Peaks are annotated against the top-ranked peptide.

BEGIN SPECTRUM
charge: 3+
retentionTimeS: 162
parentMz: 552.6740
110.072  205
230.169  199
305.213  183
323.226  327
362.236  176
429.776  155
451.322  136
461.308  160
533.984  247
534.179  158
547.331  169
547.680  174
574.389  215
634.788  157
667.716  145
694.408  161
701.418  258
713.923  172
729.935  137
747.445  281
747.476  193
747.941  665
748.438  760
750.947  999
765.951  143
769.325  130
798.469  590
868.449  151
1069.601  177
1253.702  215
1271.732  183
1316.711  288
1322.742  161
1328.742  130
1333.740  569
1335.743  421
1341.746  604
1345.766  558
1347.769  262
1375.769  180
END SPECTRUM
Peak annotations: y1 +K(tmtpro) = 451.322 | y3 +SY = 701.418 | y4 +P = 798.469 | b1 +(tmtpro)-G = 362.236 | b2 +V = 461.308 | b3 +L = 574.389 | b5²⁺ +QR = 429.776 | tag ion = 305.213
Proposed peptides:
#1 (tmtpro)-GVLQRPSYK(tmtpro) | confident
Modifications: a TMTpro tag on the N-terminus and a TMTpro tag on K9
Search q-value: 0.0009
From protein: Segment polarity protein dishevelled homolog DVL-3 (DVL3, Q92997)
Taxon: Homo sapiens

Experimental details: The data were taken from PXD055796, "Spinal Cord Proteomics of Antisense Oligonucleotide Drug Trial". organism=Homo sapiens. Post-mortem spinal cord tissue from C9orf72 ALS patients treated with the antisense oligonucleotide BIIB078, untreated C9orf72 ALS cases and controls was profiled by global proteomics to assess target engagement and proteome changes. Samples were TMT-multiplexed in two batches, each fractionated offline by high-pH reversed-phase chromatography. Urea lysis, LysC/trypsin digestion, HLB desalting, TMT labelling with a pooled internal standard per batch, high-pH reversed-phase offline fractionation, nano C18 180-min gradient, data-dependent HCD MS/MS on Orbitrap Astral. Conditions of this sample: run type: fraction series; material: spinal cord tissue; extract: high-pH reversed-phase peptide fraction; fraction: 24. The sample was digested using trypsin. The measurements used Orbitrap Astral as the mass spectrometer and HCD for fragmentation.